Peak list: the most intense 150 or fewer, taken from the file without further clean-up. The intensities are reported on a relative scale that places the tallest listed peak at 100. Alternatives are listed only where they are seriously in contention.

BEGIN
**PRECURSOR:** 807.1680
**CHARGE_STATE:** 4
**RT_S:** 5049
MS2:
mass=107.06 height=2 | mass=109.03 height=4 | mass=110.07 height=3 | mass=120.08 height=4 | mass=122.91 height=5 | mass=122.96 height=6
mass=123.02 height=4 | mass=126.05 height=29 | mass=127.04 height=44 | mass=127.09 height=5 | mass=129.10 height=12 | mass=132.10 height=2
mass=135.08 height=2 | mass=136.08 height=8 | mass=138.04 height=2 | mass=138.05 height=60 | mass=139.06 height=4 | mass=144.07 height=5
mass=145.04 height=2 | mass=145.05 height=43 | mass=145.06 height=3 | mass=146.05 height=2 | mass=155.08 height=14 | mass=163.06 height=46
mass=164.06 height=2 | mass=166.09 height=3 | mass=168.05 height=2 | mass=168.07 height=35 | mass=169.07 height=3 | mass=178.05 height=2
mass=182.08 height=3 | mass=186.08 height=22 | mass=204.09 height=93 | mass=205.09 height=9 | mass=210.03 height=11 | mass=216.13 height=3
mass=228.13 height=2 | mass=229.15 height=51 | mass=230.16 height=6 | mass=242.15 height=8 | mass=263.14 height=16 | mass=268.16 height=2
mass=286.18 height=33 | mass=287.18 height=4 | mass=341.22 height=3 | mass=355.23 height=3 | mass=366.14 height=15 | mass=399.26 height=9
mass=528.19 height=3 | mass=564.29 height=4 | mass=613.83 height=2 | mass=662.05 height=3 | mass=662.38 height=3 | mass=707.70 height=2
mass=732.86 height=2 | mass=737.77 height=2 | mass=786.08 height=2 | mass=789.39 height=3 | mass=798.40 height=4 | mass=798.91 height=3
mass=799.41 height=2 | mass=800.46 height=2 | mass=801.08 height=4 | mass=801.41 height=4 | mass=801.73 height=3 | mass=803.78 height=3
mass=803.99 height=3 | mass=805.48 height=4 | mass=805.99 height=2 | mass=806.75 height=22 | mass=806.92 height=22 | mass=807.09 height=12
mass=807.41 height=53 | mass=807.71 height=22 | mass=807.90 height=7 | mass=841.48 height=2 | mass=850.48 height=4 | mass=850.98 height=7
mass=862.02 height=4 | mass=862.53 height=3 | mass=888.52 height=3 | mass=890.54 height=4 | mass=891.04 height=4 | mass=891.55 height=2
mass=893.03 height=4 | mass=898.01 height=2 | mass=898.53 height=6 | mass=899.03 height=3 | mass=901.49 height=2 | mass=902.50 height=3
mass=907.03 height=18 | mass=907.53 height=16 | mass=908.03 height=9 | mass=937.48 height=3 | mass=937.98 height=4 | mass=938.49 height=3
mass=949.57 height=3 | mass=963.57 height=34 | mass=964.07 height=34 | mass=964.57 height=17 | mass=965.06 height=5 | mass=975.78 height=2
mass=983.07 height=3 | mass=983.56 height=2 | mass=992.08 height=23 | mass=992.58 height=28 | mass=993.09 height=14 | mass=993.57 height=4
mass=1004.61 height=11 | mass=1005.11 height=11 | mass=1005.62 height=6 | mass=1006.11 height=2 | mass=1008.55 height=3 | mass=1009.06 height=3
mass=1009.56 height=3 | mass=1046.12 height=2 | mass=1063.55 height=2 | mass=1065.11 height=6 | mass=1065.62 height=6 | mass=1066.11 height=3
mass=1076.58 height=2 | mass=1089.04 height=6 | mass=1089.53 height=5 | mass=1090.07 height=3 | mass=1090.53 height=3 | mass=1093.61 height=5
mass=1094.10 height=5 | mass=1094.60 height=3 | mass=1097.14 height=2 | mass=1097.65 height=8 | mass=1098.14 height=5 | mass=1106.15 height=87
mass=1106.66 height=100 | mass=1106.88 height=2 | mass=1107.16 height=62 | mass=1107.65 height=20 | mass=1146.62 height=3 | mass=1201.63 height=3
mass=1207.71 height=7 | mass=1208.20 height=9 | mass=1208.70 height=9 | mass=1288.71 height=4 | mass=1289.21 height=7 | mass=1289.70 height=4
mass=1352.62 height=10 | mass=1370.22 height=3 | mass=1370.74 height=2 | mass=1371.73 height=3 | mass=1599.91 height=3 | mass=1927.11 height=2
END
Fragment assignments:
- 127.09: int GP-CO
- 132.10: y1
- 138.05: oxonium HexNAc fragment
- 139.06: oxonium HexNAc fragment isotope
- 144.07: oxonium HexNAc fragment
- 155.08: int GP
- 168.07: oxonium HexNAc-2H2O
- 169.07: oxonium HexNAc-2H2O isotope
- 186.08: oxonium HexNAc-H2O
- 204.09: oxonium HexNAc
- 205.09: oxonium HexNAc isotope
- 216.13: b2
- 228.13: int LN
- 229.15: y2
- 230.16: y2 isotope
- 268.16: y3-H2O
- 286.18: y3
- 287.18: y3 isotope
- 366.14: oxonium HexHexNAc
- 399.26: y4
- 528.19: oxonium Hex2HexNAc
- 737.77: Y1^3+
- 805.48: b15^2+
- 805.99: b15^2+ isotope
- 806.92: precursor^4+
- 862.02: b16^2+
- 862.53: b16^2+ isotope
- 890.54: b17^2+
- 891.04: b17^2+ isotope
- 1004.61: Y0^2+
- 1005.11: Y0^2+ isotope
- 1005.62: Y0^2+ 2nd isotope
- 1106.15: Y1^2+
- 1106.66: Y1^2+ isotope
- 1107.16: Y1^2+ 2nd isotope
- 1107.65: Y1^2+ 3rd isotope
- 1288.71: Y3^2+
- 1289.21: Y3^2+ isotope
Assignment: SKTVIGKARLNN(HexNAc2Hex5)ITIIGPL picked at isotope +1
Posterior probability: 90%
PTMs: an N-glycan of composition HexNAc2Hex5 on N12
Molecular formula: C136H238N28O60
Calculated monoisotopic mass: 3223.6433 Da
Intensity explained: 47%
Measured neutral mass: 3224.643 Da (M+1 peak)
Stretches of unproven order: S1-K2, T3-I15

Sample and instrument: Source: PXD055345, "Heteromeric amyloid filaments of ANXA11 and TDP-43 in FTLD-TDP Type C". Organism(s): Homo sapiens. Sample conditions: material: prefrontal cortex, sarkosyl-insoluble filament extract; clinical group: FTLD-TDP type C; extract: sarkosyl-insoluble, chymotrypsin digest; fraction: 4. Cleaved with chymotrypsin. The instrument was Q Exactive Plus, and the fragmentation method was HCD.